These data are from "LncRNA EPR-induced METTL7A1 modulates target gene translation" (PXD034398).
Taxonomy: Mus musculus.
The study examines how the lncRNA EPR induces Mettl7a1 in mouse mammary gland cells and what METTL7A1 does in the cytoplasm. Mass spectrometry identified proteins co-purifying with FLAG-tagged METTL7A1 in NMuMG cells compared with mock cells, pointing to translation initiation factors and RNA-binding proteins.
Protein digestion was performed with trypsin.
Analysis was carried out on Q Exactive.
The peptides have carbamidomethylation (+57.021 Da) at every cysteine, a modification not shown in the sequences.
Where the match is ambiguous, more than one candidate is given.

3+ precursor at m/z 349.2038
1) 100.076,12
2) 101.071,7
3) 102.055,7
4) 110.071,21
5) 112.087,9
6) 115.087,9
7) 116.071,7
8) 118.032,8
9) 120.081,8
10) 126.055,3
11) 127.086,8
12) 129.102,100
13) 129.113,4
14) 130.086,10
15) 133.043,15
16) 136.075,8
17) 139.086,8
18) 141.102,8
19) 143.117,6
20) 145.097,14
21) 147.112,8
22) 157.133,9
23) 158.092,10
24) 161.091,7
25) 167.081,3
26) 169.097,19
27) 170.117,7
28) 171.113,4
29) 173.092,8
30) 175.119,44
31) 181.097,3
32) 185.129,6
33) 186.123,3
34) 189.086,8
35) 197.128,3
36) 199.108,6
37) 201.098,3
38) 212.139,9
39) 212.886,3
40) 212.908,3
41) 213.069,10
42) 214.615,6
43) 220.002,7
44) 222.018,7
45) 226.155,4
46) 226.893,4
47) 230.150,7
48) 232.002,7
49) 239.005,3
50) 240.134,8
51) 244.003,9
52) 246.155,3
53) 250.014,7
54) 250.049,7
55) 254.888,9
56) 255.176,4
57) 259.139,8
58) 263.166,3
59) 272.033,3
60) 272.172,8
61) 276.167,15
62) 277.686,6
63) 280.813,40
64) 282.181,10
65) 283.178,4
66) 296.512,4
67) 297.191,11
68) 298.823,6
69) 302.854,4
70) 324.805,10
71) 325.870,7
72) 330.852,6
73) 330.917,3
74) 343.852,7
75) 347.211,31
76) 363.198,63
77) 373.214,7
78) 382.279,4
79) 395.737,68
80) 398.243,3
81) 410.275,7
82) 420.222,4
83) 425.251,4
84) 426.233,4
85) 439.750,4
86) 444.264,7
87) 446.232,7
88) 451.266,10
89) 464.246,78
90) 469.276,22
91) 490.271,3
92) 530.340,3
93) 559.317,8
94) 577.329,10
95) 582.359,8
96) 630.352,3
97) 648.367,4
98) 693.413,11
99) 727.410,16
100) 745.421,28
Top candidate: ATKPALTSTR 0.99
Modifications: none
Chemical formula: C44H80N14O15
Share of listed intensity explained: 37%
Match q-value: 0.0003
Source protein: Probable RNA-binding protein 19 (Rbm19, Q8R3C6)
Assigned peaks:
mz,ion
464.25,y4
363.20,y3
175.12,y1
745.42,y7
469.28,b5
727.41,y7-H2O
276.17,y2
145.10,a2
297.19,internal KPA
451.27,b5-H2O
158.09,y1-NH3
577.33,y5
282.18,internal PAL
112.09,immonium R-NH3
173.09,b2
259.14,y2-NH3
582.36,b6
559.32,y5-H2O
446.23,y4-H2O
410.28,internal KPAL
373.21,y7(2+)
129.11,immonium R
648.37,y6
283.18,b3-H2O
630.35,y6-H2O
398.24,b4